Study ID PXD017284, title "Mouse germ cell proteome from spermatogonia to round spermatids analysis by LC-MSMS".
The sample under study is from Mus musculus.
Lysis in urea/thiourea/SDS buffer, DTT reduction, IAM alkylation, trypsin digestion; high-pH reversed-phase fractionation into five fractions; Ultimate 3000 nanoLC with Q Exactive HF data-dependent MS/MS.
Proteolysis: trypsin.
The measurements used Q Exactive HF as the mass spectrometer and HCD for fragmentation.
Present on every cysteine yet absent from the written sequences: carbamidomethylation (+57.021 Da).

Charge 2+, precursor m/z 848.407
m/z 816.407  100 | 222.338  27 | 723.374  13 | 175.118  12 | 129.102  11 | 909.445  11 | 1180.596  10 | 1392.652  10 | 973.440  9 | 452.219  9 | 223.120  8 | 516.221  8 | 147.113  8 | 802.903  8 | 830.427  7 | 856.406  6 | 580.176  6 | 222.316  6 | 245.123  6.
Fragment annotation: 175.12 is y1, 723.37 is y6, 1180.60 is y10, 1392.65 is y12, 516.22 is b4, 973.44 is b8, 245.12 is y2-NH3, 816.41 is p-CH4SO++
Potential peptides:
1) M[Oxidation]RPDTLQDYIGQSR 0.90
Backbone bonds with an ion: 4 of 13 | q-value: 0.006 | From protein: ATPase WRNIP1 (Wrnip1, Q91XU0) | Precursor neutral mass: 1694.799 Da | Order not shown by the fragments: M1-R2, P3-D4, T5-D8, Y9-S13